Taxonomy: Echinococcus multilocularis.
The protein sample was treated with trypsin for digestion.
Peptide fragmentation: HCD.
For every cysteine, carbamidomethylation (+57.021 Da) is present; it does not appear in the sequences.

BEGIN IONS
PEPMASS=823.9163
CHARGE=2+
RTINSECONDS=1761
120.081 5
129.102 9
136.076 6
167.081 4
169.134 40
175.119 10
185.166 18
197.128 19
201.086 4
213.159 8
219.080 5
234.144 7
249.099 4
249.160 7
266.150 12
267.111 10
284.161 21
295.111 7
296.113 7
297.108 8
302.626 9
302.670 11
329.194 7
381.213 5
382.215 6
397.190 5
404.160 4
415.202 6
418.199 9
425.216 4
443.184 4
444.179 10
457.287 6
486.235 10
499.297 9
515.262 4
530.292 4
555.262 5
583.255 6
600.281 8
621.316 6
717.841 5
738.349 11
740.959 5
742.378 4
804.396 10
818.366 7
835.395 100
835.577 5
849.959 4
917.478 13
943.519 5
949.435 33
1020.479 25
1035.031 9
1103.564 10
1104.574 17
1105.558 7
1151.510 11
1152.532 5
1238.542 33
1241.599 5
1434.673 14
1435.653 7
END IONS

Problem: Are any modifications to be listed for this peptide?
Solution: Modifications to report: none.

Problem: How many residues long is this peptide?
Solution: Residue count: 15.

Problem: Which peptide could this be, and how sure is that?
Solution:
* VIPVSMANPPSEYSR | 99%

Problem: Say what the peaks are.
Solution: y1 +R = 175.119, y3 +YS = 425.216, y6 +PSE = 738.349, y7 +P = 835.395, y7++ = 418.199, y8 +N = 949.435, y9 +A = 1020.479, y10 +M = 1151.510, y11 +S = 1238.542, y13 +PV = 1434.673, y13++ = 717.841, b2 +VI = 213.159, y7-NH3 = 818.366, a2 = 185.166, PV-CO internal = 169.134, PV internal = 197.128, SM internal = 219.080, PVS-H2O internal = 266.150, PVS internal = 284.161, SMAN internal = 404.160, PVSM internal = 415.202, PVSMA internal = 486.235, PVSMAN internal = 600.281, immonium Y = 136.076

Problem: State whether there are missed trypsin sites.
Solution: It has none.

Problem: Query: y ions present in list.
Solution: y1, y3, y6, y7, y8, y9, y10, y11 and y13.

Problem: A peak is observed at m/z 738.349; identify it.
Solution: m/z: 738.349 | Ion: y6 | Description: the last 6 residues (PSEYSR), charge 1+